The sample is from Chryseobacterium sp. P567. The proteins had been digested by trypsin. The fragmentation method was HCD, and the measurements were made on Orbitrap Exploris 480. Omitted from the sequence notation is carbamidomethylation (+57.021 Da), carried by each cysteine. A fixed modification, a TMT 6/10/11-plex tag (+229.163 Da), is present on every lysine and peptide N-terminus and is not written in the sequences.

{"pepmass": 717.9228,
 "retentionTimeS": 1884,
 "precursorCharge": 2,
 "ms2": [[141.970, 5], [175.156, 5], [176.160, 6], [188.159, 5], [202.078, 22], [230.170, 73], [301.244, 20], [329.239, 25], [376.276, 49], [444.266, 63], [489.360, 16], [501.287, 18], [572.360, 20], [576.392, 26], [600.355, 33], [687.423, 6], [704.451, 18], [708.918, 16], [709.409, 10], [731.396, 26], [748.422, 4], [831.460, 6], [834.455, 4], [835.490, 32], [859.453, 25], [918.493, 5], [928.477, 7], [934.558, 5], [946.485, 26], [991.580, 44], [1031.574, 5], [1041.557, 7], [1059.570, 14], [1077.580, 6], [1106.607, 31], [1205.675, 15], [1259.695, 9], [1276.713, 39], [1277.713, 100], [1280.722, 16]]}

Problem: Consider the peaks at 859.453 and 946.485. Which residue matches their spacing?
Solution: Gap: 87.032 | Match: serine (S) | Residue mass: 87.032

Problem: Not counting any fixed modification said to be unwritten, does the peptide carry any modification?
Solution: None to report.

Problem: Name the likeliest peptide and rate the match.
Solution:
1. VDGVMQSIK (99%)

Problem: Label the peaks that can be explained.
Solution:
intact tag	230.170
b2	444.266
y1	376.276
y7	991.580
b4	600.355
y5	835.490
y8	1106.607
b7	946.485
y3	576.392
b5	731.396
b1	329.239
b6	859.453
a4	572.360
a1	301.244
b3	501.287
y4	704.451
precursor-H2O^2+	708.918
y2	489.360
b8	1059.570
precursor-NH3^2+	709.409
b7-H2O	928.477
b8-H2O	1041.557
y4-NH3	687.423
a6	831.460
y6	934.558
a8	1031.574
a7	918.493

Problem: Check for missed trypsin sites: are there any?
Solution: No missed sites.